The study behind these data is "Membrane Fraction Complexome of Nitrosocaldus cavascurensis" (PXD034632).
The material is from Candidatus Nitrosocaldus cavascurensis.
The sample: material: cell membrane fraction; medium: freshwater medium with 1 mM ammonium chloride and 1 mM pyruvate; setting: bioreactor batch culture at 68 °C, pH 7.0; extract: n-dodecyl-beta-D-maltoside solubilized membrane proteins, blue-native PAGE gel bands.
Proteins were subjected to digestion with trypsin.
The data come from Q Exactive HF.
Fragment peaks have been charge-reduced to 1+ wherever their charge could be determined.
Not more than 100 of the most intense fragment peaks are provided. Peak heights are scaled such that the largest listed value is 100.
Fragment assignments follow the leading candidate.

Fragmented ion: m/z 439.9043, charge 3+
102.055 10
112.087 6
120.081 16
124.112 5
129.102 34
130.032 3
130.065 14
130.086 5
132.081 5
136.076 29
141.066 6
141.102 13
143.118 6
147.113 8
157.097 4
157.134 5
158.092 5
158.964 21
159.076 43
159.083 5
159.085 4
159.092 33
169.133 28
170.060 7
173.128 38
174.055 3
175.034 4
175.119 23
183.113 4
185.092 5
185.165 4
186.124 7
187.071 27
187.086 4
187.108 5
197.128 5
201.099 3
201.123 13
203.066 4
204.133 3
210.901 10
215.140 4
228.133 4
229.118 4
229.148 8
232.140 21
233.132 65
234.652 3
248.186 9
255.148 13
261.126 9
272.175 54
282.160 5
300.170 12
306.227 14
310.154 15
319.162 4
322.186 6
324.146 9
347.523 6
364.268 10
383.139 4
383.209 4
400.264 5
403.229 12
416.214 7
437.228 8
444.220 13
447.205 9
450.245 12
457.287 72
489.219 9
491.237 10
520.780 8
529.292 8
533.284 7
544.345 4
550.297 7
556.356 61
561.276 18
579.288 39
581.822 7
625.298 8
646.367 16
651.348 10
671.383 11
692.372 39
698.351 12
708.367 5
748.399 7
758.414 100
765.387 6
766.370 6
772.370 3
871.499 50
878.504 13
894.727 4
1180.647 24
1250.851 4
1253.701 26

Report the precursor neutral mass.
Taking the proton mass 1.00728 off the m/z and then multiplying by 3 gives 1316.691 Da.

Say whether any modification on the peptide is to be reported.
Yes. What should be reported: oxidation on M1.

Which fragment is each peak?
immonium R-NH3 (112.087) | y1-NH3 (158.092) | immonium W (159.092) | y1 (175.119) | b2-CH4SO (197.128) | y4^2 (229.148) | a2 (233.132) | b2 (261.126) | y2 (272.175) | b3-CH4SO (383.209) | y3 (400.264) | b3 (447.205) | y4 (457.287) | y9-NH3^2 (520.780) | y9^2 (529.292) | y5 (556.356) | y6 (671.383) | b6-CH4SO (698.351) | y7 (758.414) | y8 (871.499)

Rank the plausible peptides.
M(ox)LWISDVGKPR - confident

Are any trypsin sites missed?
No site was missed.

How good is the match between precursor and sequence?
The theoretical value, m/z 439.9043, yields a relative error of 0.0 ppm.